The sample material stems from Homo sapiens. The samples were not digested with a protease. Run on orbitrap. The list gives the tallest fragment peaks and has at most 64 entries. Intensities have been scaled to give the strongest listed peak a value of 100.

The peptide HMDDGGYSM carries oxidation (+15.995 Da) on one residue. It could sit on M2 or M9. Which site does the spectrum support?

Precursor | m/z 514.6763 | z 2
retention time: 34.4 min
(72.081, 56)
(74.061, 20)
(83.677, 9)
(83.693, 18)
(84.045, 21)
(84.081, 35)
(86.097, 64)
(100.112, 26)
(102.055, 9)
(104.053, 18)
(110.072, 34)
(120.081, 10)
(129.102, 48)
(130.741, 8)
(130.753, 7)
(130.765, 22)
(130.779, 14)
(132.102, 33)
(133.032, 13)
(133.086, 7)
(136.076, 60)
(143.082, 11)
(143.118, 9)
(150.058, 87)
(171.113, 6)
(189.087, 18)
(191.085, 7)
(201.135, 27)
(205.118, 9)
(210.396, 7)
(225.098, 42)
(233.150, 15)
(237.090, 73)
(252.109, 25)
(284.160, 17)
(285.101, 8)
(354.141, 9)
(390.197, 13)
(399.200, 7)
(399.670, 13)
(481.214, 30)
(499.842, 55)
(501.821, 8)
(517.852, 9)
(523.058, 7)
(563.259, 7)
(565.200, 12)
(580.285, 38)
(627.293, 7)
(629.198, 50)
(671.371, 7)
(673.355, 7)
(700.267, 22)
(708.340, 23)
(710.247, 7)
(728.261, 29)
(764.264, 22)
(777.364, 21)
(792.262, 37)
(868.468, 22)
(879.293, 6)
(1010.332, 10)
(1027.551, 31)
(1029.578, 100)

The position is M2, as in HM[Oxidation]DDGGYSM. Ion evidence (y1 at 150.058, y2 at 237.090 and b6 at 629.198) fits M2, not M9.

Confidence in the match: 99%
Ions assigned:
ion	m/z
immonium M	104.053
immonium H	110.072
immonium Y	136.076
y1	150.058
y2	237.090
b2	285.101
b6-CH4SO	565.200
b6	629.198
b7-CH4SO	728.261
a7	764.264
b7	792.262
b8	879.293